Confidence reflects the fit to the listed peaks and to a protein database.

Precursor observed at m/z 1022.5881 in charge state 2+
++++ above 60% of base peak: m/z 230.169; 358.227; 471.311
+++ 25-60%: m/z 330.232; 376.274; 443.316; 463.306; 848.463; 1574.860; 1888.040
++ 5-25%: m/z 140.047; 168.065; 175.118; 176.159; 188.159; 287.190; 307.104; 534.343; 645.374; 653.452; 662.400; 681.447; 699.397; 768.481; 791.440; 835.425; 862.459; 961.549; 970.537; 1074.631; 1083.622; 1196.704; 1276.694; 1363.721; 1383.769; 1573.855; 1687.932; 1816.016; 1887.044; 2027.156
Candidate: [TMT6plex]-GALPLSSDLLGEQASK[TMT6plex]
Match confidence: 0.99
PTMs: a TMT 6/10/11-plex tag on the N-terminus and a TMT 6/10/11-plex tag on K16
Chemical formula: C84[13C]8H156N20[15N]2O29
Share of listed intensity explained: 76%
Backbone bonds with an ion: 13 of 15
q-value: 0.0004
Taxon: Nematostella vectensis
Precursor neutral mass: 2043.162 Da
Order not fixed by the main ion series: P4-L5, S7-D8
Fragment assignments:
whole tag: 230.17
b1: 287.19
a2: 330.23
b2: 358.23
y1: 376.27
a3: 443.32
y2: 463.31
b3: 471.31
y3: 534.34
y4-NH3: 645.37
a5: 653.45
y4: 662.40
b5: 681.45
b6: 768.48
y5: 791.44
y6: 848.46
y7: 961.55
b8: 970.54
y8: 1074.63
b9: 1083.62
b10: 1196.70
y10: 1276.69
y11: 1363.72
y13: 1573.86

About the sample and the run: This sample is of Nematostella vectensis origin. Recorded for this sample: material: decellularized mesoglea (extracellular matrix). The protein sample was treated with trypsin for digestion. Run on Q Exactive.